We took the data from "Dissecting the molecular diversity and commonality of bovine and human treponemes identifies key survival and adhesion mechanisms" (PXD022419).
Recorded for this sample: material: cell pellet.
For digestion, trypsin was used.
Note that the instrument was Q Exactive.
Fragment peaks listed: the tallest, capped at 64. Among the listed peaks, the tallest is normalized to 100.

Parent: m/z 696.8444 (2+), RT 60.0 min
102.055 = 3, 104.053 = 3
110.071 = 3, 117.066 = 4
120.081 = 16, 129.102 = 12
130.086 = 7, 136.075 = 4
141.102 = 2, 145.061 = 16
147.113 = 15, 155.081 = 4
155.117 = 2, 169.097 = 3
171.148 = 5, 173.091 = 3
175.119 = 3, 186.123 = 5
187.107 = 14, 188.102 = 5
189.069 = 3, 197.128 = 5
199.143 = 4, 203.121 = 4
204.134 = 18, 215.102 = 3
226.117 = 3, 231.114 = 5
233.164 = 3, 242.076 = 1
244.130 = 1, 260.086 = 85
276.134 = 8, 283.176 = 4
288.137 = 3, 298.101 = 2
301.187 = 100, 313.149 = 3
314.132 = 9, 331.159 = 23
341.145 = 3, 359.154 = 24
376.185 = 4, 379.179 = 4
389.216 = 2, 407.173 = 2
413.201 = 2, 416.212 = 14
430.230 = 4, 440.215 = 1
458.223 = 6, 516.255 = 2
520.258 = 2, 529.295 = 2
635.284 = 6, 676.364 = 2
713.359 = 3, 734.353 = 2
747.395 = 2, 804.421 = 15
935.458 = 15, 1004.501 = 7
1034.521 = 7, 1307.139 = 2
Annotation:
y3	301.187
b3	260.086
b4	359.154
a4	331.159
y2	204.134
b2	145.061
F immonium	120.081
y1	147.113
y8	804.421
y9	935.458
y4	416.212
y2-NH3	187.107
y1-H2O	129.102
int. GAF	276.134
y1-NH3	130.086
y10	1034.521
b5	458.223
int. VV-CO	171.148
int. VM	231.114
y2-H2O	186.123
y3-H2O	283.176
int. PG	155.081
int. FID	376.185
int. VM-CO	203.121
a2	117.066
a5	430.230
int. VV	199.143
M immonium	104.053
int. DV	215.102
int. MG	189.069
int. VMG	288.137
b4-H2O	341.145
y5	529.295
y6	676.364
int. GAFI	389.216
y7	747.395
int. MGAF	407.173
b3-H2O	242.076
b5-H2O	440.215
Best match: SGDVVMGAFIDPGK (99%)
Modifications: none; Bonds covered: 12 of 13; Protein match: Guanylate cyclase domain-containing protein (HMPREF9195_01985, A0AA87TE43); Protein positions: 228-241; Precursor neutral mass: 1391.674 Da